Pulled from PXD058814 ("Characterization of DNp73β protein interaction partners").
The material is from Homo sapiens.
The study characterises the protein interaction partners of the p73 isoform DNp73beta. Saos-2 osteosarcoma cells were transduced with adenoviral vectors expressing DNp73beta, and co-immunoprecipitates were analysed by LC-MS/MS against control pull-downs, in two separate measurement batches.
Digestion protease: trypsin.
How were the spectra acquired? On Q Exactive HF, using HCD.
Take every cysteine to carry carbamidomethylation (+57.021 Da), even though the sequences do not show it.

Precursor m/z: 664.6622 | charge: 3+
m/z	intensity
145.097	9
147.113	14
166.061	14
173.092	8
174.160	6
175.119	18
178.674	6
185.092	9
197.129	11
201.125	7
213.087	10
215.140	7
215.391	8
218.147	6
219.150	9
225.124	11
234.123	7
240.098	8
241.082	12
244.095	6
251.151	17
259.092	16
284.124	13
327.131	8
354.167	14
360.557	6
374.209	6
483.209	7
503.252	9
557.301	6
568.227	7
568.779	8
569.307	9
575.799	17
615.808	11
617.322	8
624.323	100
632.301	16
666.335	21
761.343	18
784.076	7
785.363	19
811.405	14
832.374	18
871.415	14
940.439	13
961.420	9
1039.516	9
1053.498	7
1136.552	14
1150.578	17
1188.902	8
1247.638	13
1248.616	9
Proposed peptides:
- ATEQSLDPPIEEEHQLR [90%]
Modified residues: none; Error: +2.6 ppm; Intensity explained: 35%; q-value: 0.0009; Protein's organism: Homo sapiens
Annotation: a2 = 145.097, b2 = 173.092, y1 = 175.119, b3-H2O = 284.124, y9(2+) = 575.799, y10-NH3(2+) = 615.808, y10(2+) = 624.323, y6 = 811.405, y7 = 940.439, y9 = 1150.578, y10 = 1247.638